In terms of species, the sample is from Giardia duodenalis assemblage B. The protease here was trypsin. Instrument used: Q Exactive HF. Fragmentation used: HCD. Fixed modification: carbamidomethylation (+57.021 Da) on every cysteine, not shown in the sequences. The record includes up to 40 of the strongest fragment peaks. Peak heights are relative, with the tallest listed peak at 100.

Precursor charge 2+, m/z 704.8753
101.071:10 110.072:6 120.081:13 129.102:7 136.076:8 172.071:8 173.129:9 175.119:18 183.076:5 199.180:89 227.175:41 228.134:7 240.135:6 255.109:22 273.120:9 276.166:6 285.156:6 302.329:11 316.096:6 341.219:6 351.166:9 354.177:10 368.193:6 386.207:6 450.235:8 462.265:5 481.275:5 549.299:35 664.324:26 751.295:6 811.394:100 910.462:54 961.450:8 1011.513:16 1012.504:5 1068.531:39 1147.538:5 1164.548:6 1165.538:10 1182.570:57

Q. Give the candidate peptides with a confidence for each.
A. {"LLNGTVFDSSVTR": 0.99}

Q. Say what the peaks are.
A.
811.394	y_7
199.180	a_2
1182.570	y_11
910.462	y_8
227.175	b_2
1068.531	y_10
549.299	y_5
664.324	y_6
255.109	internal-NGT-H2O
175.119	y_1
1011.513	y_9
120.081	imm F
1165.538	y_11-NH3
273.120	internal-NGT
172.071	internal-NG
228.134	internal-LN
276.166	y_2
341.219	b_3
285.156	internal-LNG
481.275	b_5-H2O
462.265	y_4

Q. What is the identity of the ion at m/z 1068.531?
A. m/z: 1068.531 | Ion: y_10 | Description: the last 10 residues (GTVFDSSVTR), charge 1+